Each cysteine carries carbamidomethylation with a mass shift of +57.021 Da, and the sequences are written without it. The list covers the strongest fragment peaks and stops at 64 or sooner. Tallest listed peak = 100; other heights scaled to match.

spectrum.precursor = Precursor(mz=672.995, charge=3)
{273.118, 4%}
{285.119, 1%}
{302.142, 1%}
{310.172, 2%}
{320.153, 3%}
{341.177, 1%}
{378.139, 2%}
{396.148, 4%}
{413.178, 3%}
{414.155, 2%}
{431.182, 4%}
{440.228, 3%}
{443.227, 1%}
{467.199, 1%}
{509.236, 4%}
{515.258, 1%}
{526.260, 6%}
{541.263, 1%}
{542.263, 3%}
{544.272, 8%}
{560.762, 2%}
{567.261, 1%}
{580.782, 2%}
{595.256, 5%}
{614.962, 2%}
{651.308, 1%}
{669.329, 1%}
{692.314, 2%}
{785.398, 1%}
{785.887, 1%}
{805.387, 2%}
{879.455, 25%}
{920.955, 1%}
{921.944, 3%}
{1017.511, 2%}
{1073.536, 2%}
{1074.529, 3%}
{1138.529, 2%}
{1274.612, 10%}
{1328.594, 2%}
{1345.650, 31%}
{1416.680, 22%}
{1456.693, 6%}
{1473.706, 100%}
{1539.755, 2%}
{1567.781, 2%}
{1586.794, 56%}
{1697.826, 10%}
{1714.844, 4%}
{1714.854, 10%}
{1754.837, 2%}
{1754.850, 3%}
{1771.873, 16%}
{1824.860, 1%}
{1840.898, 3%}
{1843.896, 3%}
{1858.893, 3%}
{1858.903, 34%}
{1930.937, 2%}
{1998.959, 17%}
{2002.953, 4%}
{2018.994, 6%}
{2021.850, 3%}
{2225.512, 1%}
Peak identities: 310.172 (y2); 541.263 (y5); 669.329 (y6); 879.455 (y8); 440.228 (y8++); 1073.536 (y10); 580.782 (y11++); 1274.612 (y12); 1345.650 (y13); 1416.680 (y14); 1473.706 (y15); 1586.794 (y16); 1714.854 (y17); 1771.873 (y18); 1858.903 (y19); 431.182 (b5); 544.272 (b6); 1138.529 (b13); 651.308 (y6-H2O); 1456.693 (y15-NH3); 1697.826 (y17-NH3); 1754.850 (y18-NH3); 1840.898 (y19-H2O); 920.955 (y19-H2O++); 285.119 (b4-H2O); 413.178 (b5-H2O); 414.155 (b5-NH3); 526.260 (b6-H2O); 560.762 (b13-H2O++); 273.118 (internal SGQ)
Leading candidate: SASGQLGAANSGHPLQSSGYK
Match probability: 0.99
Modifications: none; Molecular formula: C84H133N27O31; Theoretical neutral mass: 2015.9661 Da; Intensity explained: 79%; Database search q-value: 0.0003; Species: Mus musculus; Residues the ladder does not order: S1-A2, G12-H13, P14-L15, S17-G19, Y20-K21

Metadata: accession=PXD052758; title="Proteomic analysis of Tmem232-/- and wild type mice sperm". In terms of species, the sample is from Mus musculus. Experimental condition: material: sperm from caudal epididymis; time: 8 weeks old; multiplexed genotypes: Tmem232 knockout and wild type. Peptides were produced with trypsin as the protease. Mass spectrometer used: timsTOF Pro. Fragment m/z values are singly charged equivalents where a charge could be assigned, and as recorded otherwise.